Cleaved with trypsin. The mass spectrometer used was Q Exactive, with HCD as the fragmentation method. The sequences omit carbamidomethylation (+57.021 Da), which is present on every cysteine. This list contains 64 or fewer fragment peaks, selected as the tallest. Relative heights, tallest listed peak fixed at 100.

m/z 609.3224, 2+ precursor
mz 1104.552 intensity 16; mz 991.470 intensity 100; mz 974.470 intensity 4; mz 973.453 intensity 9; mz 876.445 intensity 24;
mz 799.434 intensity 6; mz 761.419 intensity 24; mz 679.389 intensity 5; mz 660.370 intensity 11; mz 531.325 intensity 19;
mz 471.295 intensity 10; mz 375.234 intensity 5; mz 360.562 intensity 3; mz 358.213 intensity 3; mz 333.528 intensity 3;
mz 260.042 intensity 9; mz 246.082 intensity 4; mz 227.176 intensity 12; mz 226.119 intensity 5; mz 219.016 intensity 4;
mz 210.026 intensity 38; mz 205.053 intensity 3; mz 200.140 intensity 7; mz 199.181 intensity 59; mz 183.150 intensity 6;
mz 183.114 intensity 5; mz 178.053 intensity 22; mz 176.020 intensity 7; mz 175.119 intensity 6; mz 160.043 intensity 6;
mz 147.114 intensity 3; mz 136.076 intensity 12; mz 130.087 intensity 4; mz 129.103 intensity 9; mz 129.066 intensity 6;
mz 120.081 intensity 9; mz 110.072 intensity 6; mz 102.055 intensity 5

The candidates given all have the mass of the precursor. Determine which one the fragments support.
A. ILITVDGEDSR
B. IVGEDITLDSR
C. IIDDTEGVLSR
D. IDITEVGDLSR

The answer is C.

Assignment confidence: high
Annotated peaks: [(175.119, "y1"), (375.234, "y3"), (531.325, "y5"), (660.370, "y6"), (761.419, "y7"), (876.445, "y8"), (991.470, "y9"), (1104.552, "y10"), (227.176, "b2"), (358.213, "y3-NH3"), (973.453, "y9-H2O"), (199.181, "a2"), (102.055, "immonium E")]